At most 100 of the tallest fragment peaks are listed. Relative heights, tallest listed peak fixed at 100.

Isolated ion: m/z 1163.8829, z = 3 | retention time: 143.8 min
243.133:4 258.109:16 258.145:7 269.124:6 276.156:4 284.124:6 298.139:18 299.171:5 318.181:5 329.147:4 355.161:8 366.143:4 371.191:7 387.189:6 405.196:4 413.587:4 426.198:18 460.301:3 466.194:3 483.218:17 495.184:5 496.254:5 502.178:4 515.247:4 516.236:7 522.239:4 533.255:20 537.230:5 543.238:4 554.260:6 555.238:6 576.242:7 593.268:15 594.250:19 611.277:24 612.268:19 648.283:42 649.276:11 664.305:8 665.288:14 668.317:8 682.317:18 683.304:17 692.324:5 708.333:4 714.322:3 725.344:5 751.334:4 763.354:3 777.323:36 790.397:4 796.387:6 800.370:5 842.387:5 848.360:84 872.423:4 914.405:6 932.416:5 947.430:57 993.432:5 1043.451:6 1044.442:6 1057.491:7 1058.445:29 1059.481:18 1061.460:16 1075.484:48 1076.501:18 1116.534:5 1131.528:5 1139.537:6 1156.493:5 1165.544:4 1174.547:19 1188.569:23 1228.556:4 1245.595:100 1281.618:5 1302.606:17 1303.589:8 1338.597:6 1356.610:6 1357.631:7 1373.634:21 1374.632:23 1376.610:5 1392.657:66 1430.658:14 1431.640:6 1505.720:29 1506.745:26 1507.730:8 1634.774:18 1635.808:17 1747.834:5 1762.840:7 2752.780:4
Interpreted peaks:
276.156	y2 +EK
405.196	y3 +E
533.255	y4 +Q
648.283	y5 +D
777.323	y6 +E
848.360	y7 +A
947.430	y8 +V
1075.484	y9 +Q
1188.569	y10 +L
1245.595	y11 +G
1392.657	y12 +F
1505.720	y13 +L
1634.774	y14 +E
1762.840	y15 +Q
611.277	b7
682.317	b8 +A
932.416	b10 +SY
1061.460	b11 +E
1174.547	b12 +L
1302.606	b13 +Q
1373.634	b14 +A
1430.658	b15 +G
258.145	y2-H2O
387.189	y3-H2O
515.247	y4-H2O
516.236	y4-NH3
1057.491	y9-H2O
1058.445	y9-NH3
1228.556	y11-NH3
1374.632	y12-H2O
495.184	b6-NH3
593.268	b7-H2O
594.250	b7-NH3
664.305	b8-H2O
665.288	b8-NH3
751.334	b9-H2O
914.405	b10-H2O
1043.451	b11-H2O
1044.442	b11-NH3
1356.610	b14-NH3
243.133	internal EL
258.109	internal QE
269.124	internal GPN
284.124	internal GPE
298.139	internal PEA
299.171	internal GLQ
318.181	internal LFG
329.147	internal EAQ
355.161	internal AGPE
371.191	internal ELQ
426.198	internal PEAQ
502.178	internal EDQE
555.238	internal PEAQE
Best hit: DAGPNGVASYELQAGPEAQELFGLQVAEDQEEK, probability 99%
Modifications: none | Elemental formula: C150H229N39O57 | Monoisotopic mass: 3488.6220 Da | Mass error: +1.4 ppm | Share of listed intensity explained: 75% | From protein: Protocadherin 1 (Pcdh1, F7BJK1) | Protein positions: 35-67 | Organism: Mus musculus | Stretches of unproven order: D1-V7, S9-Y10, P16-A18, E32-K33

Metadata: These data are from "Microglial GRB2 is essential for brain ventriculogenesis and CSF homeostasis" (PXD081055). The biological source of the sample is Mus musculus. The sample: material: whole brain; genotype: wild type (Grb2 fl/fl control). For digestion, trypsin was used. Acquired on Q Exactive Plus with HCD.